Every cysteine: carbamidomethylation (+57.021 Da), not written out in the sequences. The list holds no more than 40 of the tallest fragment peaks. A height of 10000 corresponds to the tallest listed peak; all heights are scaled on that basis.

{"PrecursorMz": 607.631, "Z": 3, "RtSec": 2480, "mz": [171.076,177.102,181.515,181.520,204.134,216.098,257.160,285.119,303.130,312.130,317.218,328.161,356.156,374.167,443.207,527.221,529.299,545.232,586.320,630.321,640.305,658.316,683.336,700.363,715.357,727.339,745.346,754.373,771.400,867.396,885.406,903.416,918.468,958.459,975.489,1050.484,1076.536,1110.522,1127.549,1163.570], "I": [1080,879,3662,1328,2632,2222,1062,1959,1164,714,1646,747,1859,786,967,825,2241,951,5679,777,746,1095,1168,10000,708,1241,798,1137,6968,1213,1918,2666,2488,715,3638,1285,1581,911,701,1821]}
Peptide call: SGASAGGGLSTGFANGPDLGK
Match confidence: 99%
Modifications: none
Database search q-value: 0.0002
Protein match: Protein kinase domain-containing protein (CHLRE_01g036700v5, A0A2K3E755)
Order taken from the database: S1-A3, P17-D18, G20-K21
Interpreted peaks:
- y2, 204.134
- b3, 216.098
- b4-H2O, 285.119
- b4, 303.130
- y3, 317.218
- b5-H2O, 356.156
- b5, 374.167
- b8-H2O, 527.221
- y5, 529.299
- b8, 545.232
- y6, 586.320
- y13-NH3 2+, 630.321
- b9-H2O, 640.305
- b9, 658.316
- y7-NH3, 683.336
- y7, 700.363
- y16-H2O 2+, 715.357
- b10-H2O, 727.339
- b10, 745.346
- y8-NH3, 754.373
- y8, 771.400
- b12-H2O, 885.406
- b12, 903.416
- y9, 918.468
- y10-NH3, 958.459
- y10, 975.489
- b13, 1050.484
- y11, 1076.536
- y12, 1163.570

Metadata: The material is from Chlamydomonas reinhardtii. Sample conditions: strain: CC-4422 (dhc1b-3, mt+); genotype: dhc1b-3 temperature-sensitive dynein-2 heavy chain mutant; material: cilia; treatment: 34 °C for 10 hours, in situ DSSO cross-linking; medium: Tris-acetate-phosphate (TAP); extract: DSSO cross-linked peptides, size exclusion chromatography fraction; fraction: SEC C4. Digestion enzyme: trypsin. The spectra were recorded on Orbitrap Eclipse.